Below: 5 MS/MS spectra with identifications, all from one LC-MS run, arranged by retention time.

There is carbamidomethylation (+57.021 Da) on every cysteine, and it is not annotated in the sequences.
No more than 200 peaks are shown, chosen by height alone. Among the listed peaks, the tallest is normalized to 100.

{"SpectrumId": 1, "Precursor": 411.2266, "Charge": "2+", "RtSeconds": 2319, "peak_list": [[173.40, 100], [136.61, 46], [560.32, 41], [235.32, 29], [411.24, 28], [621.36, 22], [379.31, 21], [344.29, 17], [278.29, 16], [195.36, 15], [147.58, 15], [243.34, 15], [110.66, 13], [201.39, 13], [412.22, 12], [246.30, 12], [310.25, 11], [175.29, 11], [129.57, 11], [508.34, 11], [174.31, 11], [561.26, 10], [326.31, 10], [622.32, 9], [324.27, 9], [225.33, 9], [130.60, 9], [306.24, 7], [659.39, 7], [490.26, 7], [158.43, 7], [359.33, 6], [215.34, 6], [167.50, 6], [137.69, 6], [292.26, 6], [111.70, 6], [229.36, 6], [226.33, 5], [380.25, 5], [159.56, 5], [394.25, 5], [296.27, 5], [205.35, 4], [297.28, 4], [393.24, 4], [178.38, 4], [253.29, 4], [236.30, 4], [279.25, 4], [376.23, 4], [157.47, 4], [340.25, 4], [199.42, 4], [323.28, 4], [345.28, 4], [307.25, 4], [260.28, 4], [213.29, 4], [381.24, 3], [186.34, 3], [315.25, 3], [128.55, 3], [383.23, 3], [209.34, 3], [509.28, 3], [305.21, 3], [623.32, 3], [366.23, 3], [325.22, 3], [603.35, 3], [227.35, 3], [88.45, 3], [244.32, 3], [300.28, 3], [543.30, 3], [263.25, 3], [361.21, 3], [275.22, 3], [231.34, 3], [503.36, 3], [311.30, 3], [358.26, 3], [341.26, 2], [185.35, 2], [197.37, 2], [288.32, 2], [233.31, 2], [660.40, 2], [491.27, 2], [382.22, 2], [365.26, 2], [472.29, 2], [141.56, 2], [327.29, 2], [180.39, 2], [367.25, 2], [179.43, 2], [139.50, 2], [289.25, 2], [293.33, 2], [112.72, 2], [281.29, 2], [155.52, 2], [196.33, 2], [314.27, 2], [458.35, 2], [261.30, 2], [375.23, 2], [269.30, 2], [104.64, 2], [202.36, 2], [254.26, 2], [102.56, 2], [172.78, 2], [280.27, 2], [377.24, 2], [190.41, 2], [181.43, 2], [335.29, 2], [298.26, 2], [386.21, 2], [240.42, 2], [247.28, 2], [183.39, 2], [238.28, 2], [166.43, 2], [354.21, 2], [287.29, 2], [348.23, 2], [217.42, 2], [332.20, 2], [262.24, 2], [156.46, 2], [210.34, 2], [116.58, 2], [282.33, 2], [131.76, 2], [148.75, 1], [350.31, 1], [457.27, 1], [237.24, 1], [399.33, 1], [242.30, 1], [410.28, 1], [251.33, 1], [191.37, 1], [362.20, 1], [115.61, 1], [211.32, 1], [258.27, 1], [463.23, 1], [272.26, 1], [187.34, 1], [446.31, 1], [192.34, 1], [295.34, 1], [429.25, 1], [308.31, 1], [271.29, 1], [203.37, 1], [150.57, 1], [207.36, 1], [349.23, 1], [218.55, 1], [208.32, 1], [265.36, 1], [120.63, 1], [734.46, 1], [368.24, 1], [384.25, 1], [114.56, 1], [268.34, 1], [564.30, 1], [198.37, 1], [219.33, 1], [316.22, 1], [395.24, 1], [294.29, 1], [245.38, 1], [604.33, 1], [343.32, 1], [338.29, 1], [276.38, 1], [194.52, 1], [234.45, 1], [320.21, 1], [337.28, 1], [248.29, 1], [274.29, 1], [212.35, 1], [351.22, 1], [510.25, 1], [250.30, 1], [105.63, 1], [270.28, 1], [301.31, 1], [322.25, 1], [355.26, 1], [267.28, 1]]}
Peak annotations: a2 at 173.40, y2-18 at 260.28, y2 at 278.29, b3-18 at 296.27, b3 at 314.27, y3 at 379.31, y3 M+1 at 380.25, y4 at 508.34, y4 M+1 at 509.28, y5 at 621.36, y5 M+1 at 622.32
First choice: SLLETMK
Probability correct: 99%
Precursor mass error: +2.7 ppm
Intensity explained: 21%
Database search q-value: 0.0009
Order taken from the database: S1-L2, M6-K7

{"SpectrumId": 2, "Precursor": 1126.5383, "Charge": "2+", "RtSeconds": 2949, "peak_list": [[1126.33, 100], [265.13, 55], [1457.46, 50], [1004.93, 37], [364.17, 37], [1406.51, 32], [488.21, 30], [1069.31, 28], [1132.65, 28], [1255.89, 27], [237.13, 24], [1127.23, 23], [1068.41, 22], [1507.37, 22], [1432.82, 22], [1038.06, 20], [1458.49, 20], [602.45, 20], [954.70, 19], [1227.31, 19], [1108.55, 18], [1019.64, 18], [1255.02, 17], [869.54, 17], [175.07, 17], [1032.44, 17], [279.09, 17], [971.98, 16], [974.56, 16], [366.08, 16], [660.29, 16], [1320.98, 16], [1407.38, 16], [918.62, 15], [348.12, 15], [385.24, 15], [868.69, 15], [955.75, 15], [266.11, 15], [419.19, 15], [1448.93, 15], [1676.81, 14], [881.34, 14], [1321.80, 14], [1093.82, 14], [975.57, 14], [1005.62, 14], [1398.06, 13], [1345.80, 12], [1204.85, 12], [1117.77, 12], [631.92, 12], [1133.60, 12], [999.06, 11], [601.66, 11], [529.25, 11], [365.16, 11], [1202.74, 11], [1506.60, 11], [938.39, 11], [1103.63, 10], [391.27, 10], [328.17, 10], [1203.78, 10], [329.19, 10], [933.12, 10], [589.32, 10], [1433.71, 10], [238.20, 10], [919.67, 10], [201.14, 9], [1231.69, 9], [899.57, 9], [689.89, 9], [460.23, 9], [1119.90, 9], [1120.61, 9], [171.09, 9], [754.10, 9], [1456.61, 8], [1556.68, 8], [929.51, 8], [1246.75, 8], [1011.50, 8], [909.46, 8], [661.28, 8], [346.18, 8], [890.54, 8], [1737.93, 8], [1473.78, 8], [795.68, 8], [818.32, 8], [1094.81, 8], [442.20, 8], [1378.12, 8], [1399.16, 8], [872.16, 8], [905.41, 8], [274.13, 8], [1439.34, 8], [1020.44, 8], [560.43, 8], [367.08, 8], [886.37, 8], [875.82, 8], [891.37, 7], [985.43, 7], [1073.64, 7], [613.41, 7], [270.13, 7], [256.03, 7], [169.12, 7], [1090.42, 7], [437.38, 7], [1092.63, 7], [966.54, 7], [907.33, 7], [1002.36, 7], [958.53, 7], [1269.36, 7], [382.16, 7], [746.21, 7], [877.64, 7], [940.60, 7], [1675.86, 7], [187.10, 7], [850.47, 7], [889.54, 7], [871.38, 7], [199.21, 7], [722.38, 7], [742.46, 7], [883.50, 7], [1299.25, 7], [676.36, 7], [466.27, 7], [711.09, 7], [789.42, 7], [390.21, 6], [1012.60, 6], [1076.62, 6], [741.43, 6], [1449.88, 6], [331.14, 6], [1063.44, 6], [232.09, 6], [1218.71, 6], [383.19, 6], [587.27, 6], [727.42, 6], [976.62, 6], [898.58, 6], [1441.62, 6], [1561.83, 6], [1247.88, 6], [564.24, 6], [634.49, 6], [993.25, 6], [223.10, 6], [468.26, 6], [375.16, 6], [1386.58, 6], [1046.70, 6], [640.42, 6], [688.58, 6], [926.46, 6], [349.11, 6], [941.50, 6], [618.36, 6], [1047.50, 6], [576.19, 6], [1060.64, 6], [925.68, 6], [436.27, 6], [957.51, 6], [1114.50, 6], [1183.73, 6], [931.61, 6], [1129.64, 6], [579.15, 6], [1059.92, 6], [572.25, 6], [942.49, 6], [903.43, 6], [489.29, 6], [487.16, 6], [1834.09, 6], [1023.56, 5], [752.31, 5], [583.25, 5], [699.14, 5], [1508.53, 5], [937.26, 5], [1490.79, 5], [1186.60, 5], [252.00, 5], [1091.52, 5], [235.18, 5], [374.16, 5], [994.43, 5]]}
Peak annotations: y1 at 175.07, b2 at 232.09, y2 at 274.13, y7 at 688.58, y8 at 789.42, b8 at 907.33, y9 at 918.62, y9 M+1 at 919.67, y10 at 1019.64, parent-18^2+ at 1117.77, b10 at 1120.61, y11 at 1132.65, y11 M+1 at 1133.60, y12 at 1231.69, y13 at 1345.80, y14 at 1432.82, y14 M+1 at 1433.71, y15 at 1561.83, y16 at 1675.86
First choice: CAPTFNESNVLTETNASAAVR
Probability correct: 90%
Precursor mass error: +3.6 ppm
Intensity explained: 10%
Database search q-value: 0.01
Order taken from the database: C1-A2, P3-F5, N15-A19

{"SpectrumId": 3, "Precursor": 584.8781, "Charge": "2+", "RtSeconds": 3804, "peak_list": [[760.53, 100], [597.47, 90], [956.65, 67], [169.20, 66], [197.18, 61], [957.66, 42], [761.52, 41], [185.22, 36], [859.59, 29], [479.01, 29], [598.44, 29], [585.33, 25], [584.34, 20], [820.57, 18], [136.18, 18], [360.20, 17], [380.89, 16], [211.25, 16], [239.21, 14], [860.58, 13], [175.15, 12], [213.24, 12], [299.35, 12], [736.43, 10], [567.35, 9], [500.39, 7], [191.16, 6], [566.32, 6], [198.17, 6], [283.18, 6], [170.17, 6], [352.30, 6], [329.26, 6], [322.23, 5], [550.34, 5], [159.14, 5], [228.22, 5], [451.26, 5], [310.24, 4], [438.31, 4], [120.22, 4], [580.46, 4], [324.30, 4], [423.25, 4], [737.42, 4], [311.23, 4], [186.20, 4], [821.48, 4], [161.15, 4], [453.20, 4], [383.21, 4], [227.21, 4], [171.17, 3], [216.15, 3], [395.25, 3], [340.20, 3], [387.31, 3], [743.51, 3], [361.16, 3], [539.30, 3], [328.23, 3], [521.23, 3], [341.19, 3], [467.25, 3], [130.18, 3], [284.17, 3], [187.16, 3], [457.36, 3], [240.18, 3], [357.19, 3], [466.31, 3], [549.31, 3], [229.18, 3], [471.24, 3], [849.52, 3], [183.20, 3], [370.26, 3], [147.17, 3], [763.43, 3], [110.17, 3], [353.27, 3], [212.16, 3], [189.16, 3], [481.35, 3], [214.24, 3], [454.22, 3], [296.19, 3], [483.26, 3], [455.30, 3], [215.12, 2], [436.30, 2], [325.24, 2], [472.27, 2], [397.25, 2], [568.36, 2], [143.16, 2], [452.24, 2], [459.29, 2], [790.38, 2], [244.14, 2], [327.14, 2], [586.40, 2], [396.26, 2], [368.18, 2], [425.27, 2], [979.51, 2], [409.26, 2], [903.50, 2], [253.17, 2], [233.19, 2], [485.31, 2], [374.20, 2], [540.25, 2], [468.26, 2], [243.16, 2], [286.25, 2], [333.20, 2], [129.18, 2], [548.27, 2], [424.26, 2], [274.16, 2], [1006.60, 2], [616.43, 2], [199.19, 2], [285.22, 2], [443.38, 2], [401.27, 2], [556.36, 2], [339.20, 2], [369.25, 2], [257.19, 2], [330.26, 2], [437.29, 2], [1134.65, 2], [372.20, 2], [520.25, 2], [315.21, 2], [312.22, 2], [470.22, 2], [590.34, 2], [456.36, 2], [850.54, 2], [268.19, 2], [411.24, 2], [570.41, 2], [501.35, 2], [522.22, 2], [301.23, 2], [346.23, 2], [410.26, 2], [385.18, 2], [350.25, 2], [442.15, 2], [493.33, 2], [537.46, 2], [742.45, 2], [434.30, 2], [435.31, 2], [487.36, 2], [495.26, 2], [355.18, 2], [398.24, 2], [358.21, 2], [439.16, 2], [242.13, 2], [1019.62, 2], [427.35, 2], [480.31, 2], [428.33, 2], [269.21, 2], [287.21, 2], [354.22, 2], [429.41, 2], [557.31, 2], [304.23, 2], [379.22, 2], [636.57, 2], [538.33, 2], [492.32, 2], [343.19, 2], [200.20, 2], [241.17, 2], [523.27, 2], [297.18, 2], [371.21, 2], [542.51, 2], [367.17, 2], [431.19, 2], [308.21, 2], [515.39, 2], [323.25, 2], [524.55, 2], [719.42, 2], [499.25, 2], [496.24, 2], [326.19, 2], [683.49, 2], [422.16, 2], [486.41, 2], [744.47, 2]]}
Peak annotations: imm. Y at 136.18, y1 at 175.15, a2 at 185.22, b2 at 213.24, y2 at 274.16, y5^2+ at 299.35, b3 at 310.24, y3-17 at 370.26, y6^2+ at 380.89, y3 at 387.31, b4 at 409.26, y8^2+ at 479.01, y4 at 500.39, y4 M+1 at 501.35, y5-17 at 580.46, y5 at 597.47, y5 M+1 at 598.44, y6-17 at 743.51, y6-17 M+1 at 744.47, y6 at 760.53, y6 M+1 at 761.52, y7 at 859.59, y7 M+1 at 860.58, y8 at 956.65, y8 M+1 at 957.66
First choice: VLPVYPLLVR
Probability correct: 99%
Precursor mass error: +3.1 ppm
Intensity explained: 46%
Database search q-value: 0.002
Order taken from the database: V1-L2

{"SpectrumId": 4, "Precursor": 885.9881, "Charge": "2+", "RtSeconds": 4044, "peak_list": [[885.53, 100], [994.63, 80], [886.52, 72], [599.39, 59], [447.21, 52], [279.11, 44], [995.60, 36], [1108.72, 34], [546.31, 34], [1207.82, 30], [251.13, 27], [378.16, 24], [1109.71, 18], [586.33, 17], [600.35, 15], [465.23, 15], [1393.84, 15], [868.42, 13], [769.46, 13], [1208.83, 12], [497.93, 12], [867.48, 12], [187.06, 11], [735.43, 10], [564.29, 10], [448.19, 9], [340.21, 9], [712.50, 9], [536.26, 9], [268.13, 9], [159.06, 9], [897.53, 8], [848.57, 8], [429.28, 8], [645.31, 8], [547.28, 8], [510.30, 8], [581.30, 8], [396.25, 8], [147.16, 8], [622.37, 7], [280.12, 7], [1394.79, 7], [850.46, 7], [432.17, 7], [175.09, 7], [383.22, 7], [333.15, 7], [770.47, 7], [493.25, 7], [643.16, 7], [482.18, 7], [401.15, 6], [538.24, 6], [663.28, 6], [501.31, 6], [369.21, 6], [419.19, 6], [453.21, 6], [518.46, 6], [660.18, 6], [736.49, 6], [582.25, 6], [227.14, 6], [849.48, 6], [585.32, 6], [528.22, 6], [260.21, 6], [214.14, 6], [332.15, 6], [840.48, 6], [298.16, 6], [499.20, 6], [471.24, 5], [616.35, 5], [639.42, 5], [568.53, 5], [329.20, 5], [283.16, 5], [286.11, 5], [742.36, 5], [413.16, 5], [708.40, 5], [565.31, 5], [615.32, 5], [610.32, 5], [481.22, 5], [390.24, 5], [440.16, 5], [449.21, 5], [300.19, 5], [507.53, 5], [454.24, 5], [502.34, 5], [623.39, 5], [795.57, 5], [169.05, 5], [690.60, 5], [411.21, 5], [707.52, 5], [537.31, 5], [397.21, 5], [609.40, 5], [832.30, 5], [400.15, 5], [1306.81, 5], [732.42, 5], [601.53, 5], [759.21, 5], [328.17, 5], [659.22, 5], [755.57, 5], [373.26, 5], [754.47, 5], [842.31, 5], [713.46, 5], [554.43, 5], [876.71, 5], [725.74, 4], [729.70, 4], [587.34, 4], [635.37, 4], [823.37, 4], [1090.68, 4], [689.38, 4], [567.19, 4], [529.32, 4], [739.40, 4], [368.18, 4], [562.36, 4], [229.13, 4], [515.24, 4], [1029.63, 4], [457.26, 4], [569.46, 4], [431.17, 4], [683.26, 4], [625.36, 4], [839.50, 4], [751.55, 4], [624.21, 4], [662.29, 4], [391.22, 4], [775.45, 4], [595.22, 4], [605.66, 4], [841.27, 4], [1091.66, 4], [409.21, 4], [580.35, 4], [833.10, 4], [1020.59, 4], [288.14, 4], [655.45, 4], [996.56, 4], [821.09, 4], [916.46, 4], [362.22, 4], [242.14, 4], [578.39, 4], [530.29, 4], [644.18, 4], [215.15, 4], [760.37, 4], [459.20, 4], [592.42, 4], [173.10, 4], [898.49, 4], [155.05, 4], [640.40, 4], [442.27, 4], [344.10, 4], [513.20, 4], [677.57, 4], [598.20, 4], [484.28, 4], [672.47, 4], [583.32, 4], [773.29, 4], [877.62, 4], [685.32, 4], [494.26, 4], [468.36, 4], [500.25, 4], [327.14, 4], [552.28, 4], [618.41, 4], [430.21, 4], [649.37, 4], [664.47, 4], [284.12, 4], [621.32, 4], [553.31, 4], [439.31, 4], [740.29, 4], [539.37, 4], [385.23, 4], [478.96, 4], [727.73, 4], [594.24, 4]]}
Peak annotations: y1 at 147.16, a2 at 251.13, y2 at 260.21, b2 at 279.11, y3 at 373.26, b3 at 378.16, b4-18 at 447.21, b4-18 M+1 at 448.19, b4 at 465.23, y10^2+ at 497.93, a5 at 536.26, b5-18 at 546.31, b5-18 M+1 at 547.28, b5 at 564.29, y5-18 at 581.30, y5 at 599.39, y5 M+1 at 600.35, a6 at 635.37, b6-18 at 645.31, b6 at 663.28, y6 at 712.50, y6 M+1 at 713.46, y7 at 769.46, y7 M+1 at 770.47, y9 at 897.53, y9 M+1 at 898.49, y10 at 994.63, y10 M+1 at 995.60, y11-18 at 1090.68, y11 at 1108.72, y11 M+1 at 1109.71, y12 at 1207.82, y12 M+1 at 1208.83, y13 at 1306.81, y14 at 1393.84, y14 M+1 at 1394.79
First choice: DYVSVVNPGAGLPEILK
Probability correct: 99%
Precursor mass error: +3.0 ppm
Intensity explained: 39%
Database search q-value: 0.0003
Order taken from the database: D1-Y2, G9-A10, P13-E14

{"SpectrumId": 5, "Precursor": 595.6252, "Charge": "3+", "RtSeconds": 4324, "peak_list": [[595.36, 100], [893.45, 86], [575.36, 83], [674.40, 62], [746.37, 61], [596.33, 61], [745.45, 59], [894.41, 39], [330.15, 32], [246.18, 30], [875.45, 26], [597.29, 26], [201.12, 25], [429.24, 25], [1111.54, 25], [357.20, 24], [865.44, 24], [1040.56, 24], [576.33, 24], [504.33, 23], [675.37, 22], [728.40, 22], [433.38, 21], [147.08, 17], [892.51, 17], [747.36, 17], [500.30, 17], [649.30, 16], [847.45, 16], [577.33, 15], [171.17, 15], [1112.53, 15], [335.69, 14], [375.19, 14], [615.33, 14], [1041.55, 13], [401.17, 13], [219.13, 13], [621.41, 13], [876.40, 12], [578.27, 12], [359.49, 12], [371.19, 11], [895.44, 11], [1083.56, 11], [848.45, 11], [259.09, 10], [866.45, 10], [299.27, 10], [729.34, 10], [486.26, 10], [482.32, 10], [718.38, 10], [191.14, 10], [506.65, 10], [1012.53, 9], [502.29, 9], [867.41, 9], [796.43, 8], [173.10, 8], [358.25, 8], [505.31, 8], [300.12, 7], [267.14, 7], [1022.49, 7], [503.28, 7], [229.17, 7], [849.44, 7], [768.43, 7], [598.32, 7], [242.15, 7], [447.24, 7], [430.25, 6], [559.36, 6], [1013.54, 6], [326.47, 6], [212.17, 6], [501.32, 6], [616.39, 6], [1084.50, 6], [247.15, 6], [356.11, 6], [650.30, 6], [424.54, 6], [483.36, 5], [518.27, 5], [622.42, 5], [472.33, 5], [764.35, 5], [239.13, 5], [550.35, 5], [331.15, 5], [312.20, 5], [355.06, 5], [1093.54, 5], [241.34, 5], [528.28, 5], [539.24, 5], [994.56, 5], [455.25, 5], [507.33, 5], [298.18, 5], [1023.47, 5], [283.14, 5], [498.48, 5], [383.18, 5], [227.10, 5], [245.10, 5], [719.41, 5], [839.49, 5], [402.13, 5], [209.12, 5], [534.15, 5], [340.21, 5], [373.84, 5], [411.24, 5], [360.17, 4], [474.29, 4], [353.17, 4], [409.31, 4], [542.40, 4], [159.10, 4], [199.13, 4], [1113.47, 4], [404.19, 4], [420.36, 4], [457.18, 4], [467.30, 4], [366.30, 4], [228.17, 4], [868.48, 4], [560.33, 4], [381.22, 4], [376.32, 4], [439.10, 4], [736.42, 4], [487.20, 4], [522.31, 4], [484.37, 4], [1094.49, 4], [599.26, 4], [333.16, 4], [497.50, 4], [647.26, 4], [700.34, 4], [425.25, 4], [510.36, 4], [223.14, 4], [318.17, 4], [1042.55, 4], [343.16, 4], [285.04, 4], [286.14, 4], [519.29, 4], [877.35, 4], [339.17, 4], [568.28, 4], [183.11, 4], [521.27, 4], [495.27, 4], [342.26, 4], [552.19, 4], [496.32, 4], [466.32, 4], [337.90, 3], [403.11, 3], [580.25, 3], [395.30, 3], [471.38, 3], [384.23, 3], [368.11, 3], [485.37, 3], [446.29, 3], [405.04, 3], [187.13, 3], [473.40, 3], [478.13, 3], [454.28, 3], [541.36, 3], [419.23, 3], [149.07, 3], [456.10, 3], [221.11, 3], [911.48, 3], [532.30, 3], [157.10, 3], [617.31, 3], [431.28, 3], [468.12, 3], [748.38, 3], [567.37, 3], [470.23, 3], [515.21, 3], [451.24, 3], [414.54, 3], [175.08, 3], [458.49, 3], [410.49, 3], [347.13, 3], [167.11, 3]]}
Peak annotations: y1 at 147.08, b2 at 245.10, y2 at 246.18, y3 at 375.19, y3 M+1 at 376.32, b4-18 at 482.32, y4-18 at 486.26, y4-18 M+1 at 487.20, b4 at 500.30, b4 M+1 at 501.32, y4 at 504.33, y4 M+1 at 505.31, y5 at 575.36, y5 M+1 at 576.33, b5 at 615.33, b5 M+1 at 616.39, y6 at 674.40, y6 M+1 at 675.37, a6 at 718.38, y7-17 or b6-18 at 728.40, y7 at 745.45, b6 at 746.37, b6 M+1 at 747.36, y8 at 892.51, b7 at 893.45, b7 M+1 at 894.41, b8 at 1040.56, b8 M+1 at 1041.55, b9 at 1111.54, b9 M+1 at 1112.53
First choice: EDVRDMFFAVAEEVK
Probability correct: 98%
Precursor mass error: +4.9 ppm
Intensity explained: 37%
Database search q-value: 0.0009
Order taken from the database: E1-D2, V3-R4

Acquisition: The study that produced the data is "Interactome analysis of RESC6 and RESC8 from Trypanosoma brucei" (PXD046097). The sample was prepared from Trypanosoma brucei. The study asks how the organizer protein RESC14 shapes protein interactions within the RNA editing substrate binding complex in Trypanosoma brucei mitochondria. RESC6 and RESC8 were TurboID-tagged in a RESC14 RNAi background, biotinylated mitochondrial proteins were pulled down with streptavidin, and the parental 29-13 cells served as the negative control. Sample details: strain: procyclic form 29-13; material: mitochondrial extract; extract: streptavidin pulldown of biotinylated proteins; genotype: RESC6-TurboID, RESC14 RNAi. Peptides were produced with trypsin as the protease. MS2 spectra: HCD, acquired on Orbitrap Fusion Lumos. Fragments were measured at unit resolution, so match them within 0.5 m/z.